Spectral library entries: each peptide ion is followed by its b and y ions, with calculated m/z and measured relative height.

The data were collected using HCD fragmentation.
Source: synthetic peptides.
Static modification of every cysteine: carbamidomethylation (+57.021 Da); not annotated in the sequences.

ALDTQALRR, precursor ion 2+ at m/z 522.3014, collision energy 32
175.119 | 35 <y1>
185.128 | 15 <b2>
300.155 | 7 <b3>
372.727 | 100 <y6 2+>
401.203 | 3 <b4>
430.241 | 9 <y7 2+>
444.304 | 3 <y3>
486.783 | 5 <y8 2+>
515.341 | 3 <y4>
529.262 | 2 <b5>
600.299 | 3 <b6>
643.400 | 3 <y5>
744.448 | 3 <y6>
859.474 | 6 <y7>
869.484 | 17 <b8>

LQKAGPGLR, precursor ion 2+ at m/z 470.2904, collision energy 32
175.119 | 7 <y1>
242.150 | 30 <b2>
349.719 | 36 <y7 2+>
370.245 | 2 <b3>
413.748 | 6 <y8 2+>
441.282 | 10 <b4>
442.277 | 15 <y4>
498.303 | 1 <b5>
499.299 | 47 <y5>
570.336 | 90 <y6>
698.431 | 100 <y7>
765.462 | 1 <b8>
826.489 | 4 <y8>

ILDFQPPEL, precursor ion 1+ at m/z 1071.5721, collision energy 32
227.175 | 2 <b2>
261.145 | 1 <y2>
342.202 | 7 <b3>
358.197 | 17 <y3>
455.250 | 100 <y4>
489.271 | 1 <b4>
617.329 | 1 <b5>
714.382 | 1 <b6>

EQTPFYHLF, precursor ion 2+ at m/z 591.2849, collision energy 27
166.086 | 29 <y1>
258.108 | 26 <b2>
279.170 | 8 <y2>
359.156 | 11 <b3>
412.211 | 65 <y6 2+>
416.229 | 19 <y3>
462.734 | 13 <y7 2+>
579.293 | 17 <y4>
726.361 | 18 <y5>
823.414 | 100 <y6>
924.461 | 41 <y7>